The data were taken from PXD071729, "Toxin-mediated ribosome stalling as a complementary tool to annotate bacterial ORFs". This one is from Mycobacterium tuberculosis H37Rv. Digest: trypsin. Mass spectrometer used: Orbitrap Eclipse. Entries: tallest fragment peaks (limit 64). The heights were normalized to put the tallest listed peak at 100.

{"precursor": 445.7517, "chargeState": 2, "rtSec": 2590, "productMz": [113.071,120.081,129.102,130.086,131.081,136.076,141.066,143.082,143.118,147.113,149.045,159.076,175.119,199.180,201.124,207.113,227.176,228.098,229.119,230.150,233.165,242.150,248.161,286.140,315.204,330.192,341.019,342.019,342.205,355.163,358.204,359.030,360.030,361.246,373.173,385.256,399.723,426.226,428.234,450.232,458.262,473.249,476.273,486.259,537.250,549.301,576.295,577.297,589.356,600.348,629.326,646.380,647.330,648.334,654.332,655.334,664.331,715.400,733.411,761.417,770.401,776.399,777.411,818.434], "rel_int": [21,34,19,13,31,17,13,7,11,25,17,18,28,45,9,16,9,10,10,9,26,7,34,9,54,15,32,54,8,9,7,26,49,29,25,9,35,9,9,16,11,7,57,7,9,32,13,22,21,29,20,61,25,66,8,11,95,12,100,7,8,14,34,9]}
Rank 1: ILDVSSTR
Confidence: confident, 99%
PTMs: none; Chemical formula: C37H67N11O14; Precursor error: +2.2 ppm; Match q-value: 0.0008; Source protein: Conserved protein (Rv3909, O05436); Protein positions: 369-376; Measured neutral mass: 889.489 Da; Residues whose order the peaks leave open: S5-T7
Marked peaks: 175.119 -> y1+; 450.232 -> y4+; 549.301 -> y5+; 664.331 -> y6+; 777.411 -> y7+; 227.176 -> b2+; 342.205 -> b3+; 199.180 -> a2+
Probably mixed in: GTSGIDLTK, charge 2, m/z 446.24; its peaks: 147.113 -> y1+; 159.076 -> b2+; 248.161 -> y2+; 361.246 -> y3+; 476.273 -> y4+; 589.356 -> y5+; 646.380 -> y6+; 733.411 -> y7+